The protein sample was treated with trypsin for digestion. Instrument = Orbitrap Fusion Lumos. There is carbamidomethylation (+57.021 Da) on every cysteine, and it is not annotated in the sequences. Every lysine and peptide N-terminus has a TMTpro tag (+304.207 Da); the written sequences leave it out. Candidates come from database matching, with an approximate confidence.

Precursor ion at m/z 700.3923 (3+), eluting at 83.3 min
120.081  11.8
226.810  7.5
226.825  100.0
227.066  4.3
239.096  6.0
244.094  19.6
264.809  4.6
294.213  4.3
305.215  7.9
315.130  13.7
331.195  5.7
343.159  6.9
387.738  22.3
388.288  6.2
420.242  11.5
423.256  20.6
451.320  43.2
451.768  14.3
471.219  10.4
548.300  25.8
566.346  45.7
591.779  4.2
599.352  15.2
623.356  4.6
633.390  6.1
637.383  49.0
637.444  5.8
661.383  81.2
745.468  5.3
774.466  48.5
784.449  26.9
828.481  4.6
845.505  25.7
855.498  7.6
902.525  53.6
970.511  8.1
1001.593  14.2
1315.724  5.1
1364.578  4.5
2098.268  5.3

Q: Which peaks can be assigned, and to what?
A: {"imm. F": 120.081, "int(QD)": 244.094, "tag ion": 305.215, "int(QDA)": 315.130, "int(VQD)": 343.159, "b1": 420.242, "y1": 451.320, "b2": 548.300, "y2": 566.346, "a3": 633.390, "y3": 637.383, "b3": 661.383, "b4": 774.466, "y4": 784.449, "b5-NH3": 828.481, "b5": 845.505, "b6": 902.525, "y6": 970.511, "b7": 1001.593, "b10": 1315.724}

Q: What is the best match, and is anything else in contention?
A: DQLIAGVQDAFADK (very high, 99%)

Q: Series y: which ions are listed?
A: y1, y2, y3, y4 and y6.

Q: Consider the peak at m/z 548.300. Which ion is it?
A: What appears at m/z 548.300 is b2, namely the first 2 residues (DQ), charge 1+.

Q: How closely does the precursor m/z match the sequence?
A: The mass error is -0.2 ppm, as the calculated m/z is 700.3925.